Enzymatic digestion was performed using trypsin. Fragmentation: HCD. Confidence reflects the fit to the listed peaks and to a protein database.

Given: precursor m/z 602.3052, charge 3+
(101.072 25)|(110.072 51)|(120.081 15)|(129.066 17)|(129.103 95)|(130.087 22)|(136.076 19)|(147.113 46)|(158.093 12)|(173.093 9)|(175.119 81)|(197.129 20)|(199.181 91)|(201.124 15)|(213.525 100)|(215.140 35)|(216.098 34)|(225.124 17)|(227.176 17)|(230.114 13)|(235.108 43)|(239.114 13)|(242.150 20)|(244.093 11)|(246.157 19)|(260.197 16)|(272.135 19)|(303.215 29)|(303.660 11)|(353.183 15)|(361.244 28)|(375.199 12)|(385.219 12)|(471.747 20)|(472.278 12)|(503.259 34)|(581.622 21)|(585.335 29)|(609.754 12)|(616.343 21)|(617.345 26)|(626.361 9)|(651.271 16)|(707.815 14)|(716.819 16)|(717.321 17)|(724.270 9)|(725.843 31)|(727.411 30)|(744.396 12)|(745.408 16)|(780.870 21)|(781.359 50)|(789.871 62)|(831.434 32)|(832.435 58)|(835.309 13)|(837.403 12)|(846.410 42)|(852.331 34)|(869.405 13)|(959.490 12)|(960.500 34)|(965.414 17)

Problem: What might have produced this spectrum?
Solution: ILQC(+57.02)YREN(+0.98)THQTLK
Est. probability: 95%

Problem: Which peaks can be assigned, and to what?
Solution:
  147.113 y1
  260.197 y2
  361.244 y3
  626.361 y5
  727.411 y6
  725.843 y11++
  789.871 y12++
  846.410 y13++
  227.176 b2
  129.103 y1-H2O
  130.087 y1-NH3
  472.278 y4-NH3
  780.870 y12-H2O++
  781.359 y12-NH3++
  837.403 y13-H2O++
  199.181 a2
  101.072 Q immonium
  110.072 H immonium
  136.076 Y immonium

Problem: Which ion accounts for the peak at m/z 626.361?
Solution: m/z: 626.361 | Ion: y5 | Description: the last 5 residues (HQTLK), charge 1+